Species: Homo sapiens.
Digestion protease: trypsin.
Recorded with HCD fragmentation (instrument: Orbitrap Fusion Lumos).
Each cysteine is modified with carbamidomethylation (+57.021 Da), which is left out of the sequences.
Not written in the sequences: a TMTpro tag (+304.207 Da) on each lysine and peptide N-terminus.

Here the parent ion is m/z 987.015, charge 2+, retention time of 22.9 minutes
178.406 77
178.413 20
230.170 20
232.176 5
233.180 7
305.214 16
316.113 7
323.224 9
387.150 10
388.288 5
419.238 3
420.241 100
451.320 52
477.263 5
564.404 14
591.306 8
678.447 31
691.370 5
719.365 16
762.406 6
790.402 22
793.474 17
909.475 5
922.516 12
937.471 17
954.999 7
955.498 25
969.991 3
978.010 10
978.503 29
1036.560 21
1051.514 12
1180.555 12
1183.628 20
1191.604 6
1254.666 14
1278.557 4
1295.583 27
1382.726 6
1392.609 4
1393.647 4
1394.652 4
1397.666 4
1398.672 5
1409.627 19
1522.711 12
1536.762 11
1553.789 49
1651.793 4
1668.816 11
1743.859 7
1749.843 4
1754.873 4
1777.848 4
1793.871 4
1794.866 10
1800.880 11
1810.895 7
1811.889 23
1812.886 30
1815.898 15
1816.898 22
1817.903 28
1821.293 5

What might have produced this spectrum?
1) N[+0.9840]GNQAFNEDNLK | 99%

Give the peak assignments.
305.214 intact tag; 420.241 b1; 451.320 y1; 477.263 b2; 564.404 y2; 591.306 b3; 678.447 y3; 691.370 a4; 719.365 b4; 762.406 a5; 790.402 b5; 793.474 y4; 909.475 a6; 922.516 y5; 937.471 b6; 978.010 precursor-H2O²⁺; 978.503 precursor-NH3²⁺; 1036.560 y6; 1051.514 b7; 1180.555 b8; 1183.628 y7; 1254.666 y8; 1278.557 b9-NH3; 1295.583 b9; 1382.726 y9; 1392.609 b10-NH3; 1409.627 b10; 1522.711 b11; 1536.762 y11-NH3; 1553.789 y11

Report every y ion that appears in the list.
y1, y2, y3, y4, y5, y6, y7, y8, y9 and y11.

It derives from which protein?
Ragulator complex protein LAMTOR2 (LAMTOR2, Q9Y2Q5), residues 59 to 70.

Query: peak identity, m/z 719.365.
At m/z 719.365: b4, corresponding to the first 4 residues (NGNQ), charge 1+.

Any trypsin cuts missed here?
None.